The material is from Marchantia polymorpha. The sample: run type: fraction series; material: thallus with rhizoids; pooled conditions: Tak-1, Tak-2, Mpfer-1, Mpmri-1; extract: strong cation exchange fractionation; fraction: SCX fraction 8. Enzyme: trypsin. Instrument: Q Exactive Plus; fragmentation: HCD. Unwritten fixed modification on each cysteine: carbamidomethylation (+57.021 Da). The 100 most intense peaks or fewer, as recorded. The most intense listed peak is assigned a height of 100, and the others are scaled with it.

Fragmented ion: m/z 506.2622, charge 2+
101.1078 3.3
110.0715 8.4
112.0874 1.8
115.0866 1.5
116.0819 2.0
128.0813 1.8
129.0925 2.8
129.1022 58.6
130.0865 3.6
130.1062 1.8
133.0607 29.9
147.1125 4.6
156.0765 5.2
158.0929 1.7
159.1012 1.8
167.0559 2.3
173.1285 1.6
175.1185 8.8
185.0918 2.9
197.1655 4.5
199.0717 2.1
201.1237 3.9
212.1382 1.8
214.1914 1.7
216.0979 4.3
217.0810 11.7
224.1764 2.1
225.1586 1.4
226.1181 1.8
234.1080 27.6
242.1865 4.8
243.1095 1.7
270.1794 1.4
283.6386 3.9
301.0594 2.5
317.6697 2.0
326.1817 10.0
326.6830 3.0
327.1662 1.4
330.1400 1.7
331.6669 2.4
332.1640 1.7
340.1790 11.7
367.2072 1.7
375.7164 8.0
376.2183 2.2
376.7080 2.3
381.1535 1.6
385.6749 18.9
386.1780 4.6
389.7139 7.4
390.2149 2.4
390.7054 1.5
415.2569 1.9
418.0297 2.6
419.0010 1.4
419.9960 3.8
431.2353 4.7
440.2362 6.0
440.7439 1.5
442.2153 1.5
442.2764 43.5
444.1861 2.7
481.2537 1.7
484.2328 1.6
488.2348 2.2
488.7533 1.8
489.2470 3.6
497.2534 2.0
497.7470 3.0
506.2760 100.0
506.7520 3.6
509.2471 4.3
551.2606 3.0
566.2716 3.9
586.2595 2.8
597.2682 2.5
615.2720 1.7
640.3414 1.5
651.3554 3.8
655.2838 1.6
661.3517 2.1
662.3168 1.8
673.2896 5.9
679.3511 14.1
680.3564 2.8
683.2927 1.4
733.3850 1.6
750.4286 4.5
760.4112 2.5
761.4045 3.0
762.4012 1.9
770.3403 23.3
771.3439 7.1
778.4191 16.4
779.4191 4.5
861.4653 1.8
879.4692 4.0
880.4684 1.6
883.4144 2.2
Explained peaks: 101.1078 -> a1, 110.0715 -> Imm-H, 156.0765 -> y1, 214.1914 -> a2, 224.1764 -> b2-H2O, 225.1586 -> b2-NH3, 242.1865 -> b2, 243.1095 -> y2, 330.1400 -> y3, 385.6749 -> y8(2+), 386.1780 -> y8(2+)+i, 442.2153 -> y9(2+), 444.1861 -> y4, 497.2534 -> precursor-H2O(2+), 497.7470 -> precursor-NH3(2+), 586.2595 -> y6, 655.2838 -> y7-H2O, 673.2896 -> y7, 770.3403 -> y8, 771.3439 -> y8+i, 883.4144 -> y9
Assignment: KIPSAANSSH
Probability correct: 99%
Share of listed intensity explained: 17%; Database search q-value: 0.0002; Observed mass: 1010.510 Da